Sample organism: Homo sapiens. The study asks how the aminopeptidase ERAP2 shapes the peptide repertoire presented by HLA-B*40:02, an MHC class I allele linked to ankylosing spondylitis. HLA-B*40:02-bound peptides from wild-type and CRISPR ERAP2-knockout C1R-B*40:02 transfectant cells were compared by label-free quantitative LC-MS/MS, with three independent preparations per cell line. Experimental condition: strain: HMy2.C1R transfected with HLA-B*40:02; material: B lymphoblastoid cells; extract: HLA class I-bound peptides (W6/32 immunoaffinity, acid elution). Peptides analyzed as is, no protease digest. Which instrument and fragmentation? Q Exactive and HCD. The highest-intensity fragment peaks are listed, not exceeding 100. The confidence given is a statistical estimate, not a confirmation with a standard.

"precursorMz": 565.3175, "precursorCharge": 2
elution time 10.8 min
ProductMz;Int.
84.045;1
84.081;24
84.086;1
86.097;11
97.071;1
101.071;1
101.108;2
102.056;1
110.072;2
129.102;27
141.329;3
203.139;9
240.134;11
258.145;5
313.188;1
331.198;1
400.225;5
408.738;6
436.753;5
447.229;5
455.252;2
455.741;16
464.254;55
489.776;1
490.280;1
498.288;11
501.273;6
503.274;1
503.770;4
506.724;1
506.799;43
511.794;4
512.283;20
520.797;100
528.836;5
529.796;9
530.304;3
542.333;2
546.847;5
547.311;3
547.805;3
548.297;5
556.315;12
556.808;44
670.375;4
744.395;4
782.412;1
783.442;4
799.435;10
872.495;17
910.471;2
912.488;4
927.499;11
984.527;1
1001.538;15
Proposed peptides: {"KEKRQEQIA": "99%"}
Molecular formula: C47H84N16O16 | Monoisotopic mass: 1128.6251 Da | Precursor error: -4.1 ppm | Explained intensity: 72% | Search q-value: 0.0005 | Protein's organism: Homo sapiens | Observed mass: 1128.620 Da
Peak identities: [(84.045, "imm(E-H2O)"), (84.081, "imm(K-NH3)"), (86.097, "imm(L/I)"), (101.071, "imm(Q)"), (101.108, "a1"), (102.056, "imm(E)"), (203.139, "y2"), (240.134, "b2-H2O"), (258.145, "b2"), (313.188, "y3-H2O"), (331.198, "y3"), (400.225, "b6^2"), (436.753, "y7^2"), (455.252, "b7-H2O^2"), (455.741, "b7-NH3^2"), (464.254, "b7^2"), (501.273, "y8^2"), (511.794, "b8-H2O^2"), (512.283, "b8-NH3^2"), (520.797, "b8^2"), (556.315, "precursor-H2O^2"), (556.808, "precursor-NH3^2"), (744.395, "y6"), (782.412, "b6-NH3"), (799.435, "b6"), (872.495, "y7"), (910.471, "b7-NH3"), (927.499, "b7"), (1001.538, "y8")]